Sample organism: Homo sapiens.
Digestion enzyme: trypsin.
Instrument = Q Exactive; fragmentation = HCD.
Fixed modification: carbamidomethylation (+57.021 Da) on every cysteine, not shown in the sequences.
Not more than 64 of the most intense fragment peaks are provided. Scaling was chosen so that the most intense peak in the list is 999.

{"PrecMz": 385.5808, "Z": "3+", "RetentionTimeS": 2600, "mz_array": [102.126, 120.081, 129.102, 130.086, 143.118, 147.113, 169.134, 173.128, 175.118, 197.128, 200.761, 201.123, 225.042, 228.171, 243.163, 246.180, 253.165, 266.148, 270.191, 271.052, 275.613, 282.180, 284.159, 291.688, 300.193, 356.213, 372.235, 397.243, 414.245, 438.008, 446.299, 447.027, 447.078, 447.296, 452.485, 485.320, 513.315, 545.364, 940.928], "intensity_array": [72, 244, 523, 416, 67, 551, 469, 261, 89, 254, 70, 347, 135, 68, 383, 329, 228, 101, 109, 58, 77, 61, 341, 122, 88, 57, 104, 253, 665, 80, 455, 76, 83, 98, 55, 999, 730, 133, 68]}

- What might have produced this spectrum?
  LRSGVPVSLVK
Probability correct: 0.99

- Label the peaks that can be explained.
  485.320 -> a5 | 513.315 -> b5 | 414.245 -> b4 | 147.113 -> y1 | 129.102 -> y1-H2O | 446.299 -> y4 | 130.086 -> y1-NH3 | 284.159 -> int. PVS | 246.180 -> y2 | 397.243 -> int. PVSL | 253.165 -> b2-NH3 | 545.364 -> y5 | 270.191 -> b2 | 266.148 -> int. PVS-H2O | 300.193 -> int. VSL | 228.171 -> y2-H2O | 282.180 -> int. VSL-H2O